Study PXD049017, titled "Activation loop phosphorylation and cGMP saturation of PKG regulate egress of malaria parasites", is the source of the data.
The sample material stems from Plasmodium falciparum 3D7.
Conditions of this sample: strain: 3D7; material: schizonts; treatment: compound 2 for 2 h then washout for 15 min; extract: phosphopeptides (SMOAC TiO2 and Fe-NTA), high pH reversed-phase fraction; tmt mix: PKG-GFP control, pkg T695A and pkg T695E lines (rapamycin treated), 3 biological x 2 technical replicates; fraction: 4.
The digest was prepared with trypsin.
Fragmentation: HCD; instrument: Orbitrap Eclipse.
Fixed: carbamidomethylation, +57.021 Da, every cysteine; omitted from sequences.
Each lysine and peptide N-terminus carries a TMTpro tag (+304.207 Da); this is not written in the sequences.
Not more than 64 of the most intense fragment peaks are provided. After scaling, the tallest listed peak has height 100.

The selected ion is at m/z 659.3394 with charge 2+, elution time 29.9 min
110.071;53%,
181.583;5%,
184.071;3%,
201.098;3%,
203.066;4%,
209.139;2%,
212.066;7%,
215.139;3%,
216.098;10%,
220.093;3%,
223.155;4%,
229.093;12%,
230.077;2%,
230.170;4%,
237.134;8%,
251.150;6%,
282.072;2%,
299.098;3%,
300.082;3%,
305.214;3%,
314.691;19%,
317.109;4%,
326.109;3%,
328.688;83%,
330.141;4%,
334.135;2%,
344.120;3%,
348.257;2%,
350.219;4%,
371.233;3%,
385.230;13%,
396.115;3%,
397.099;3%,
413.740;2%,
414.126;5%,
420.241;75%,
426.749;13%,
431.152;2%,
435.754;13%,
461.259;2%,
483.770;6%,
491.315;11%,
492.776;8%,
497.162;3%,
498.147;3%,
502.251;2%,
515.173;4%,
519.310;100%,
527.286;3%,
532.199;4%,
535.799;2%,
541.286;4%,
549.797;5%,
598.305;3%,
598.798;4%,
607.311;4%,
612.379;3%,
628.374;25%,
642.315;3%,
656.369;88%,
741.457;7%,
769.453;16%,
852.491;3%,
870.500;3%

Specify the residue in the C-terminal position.
S, that is, serine.

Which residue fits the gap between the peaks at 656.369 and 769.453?
gap=113.084; residue=leucine or isoleucine (L/I); residue mass=113.084

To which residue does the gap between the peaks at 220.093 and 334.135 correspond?
Peak-to-peak difference 114.042; matches asparagine (N), residue mass 114.043.

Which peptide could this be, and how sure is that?
DVHITNNNS 99%

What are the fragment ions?
Imm-H 110.071, internal NN-CO 201.098, y2-NH3 203.066, internal VH-CO 209.139, internal IT 215.139, internal TN 216.098, y2 220.093, internal HI-CO 223.155, internal NN 229.093, internal VH 237.134, internal HI 251.150, whole tag 305.214, y3-NH3 317.109, internal TNN 330.141, y3 334.135, internal VHI 350.219, b4^2 385.230, b1 420.241, b5-H2O^2 426.749, y4-NH3 431.152, b5^2 435.754, b6-H2O^2 483.770, a2 491.315, b6^2 492.776, b2 519.310, y5-NH3 532.199, b7-NH3^2 541.286, b7^2 549.797, b8-NH3^2 598.305, a3 628.374, b3 656.369, a4 741.457, b4 769.453, b5-H2O 852.491, b5 870.500

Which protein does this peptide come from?
DNA-directed RNA polymerase II subunit RPB4, putative (PF3D7_1404000, Q8IM54), residues 157 to 165.

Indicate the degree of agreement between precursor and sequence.
Theoretical m/z 659.3395; mass error -0.2 ppm.

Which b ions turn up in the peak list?
b1, b2, b3, b4, b5, b6 and b7.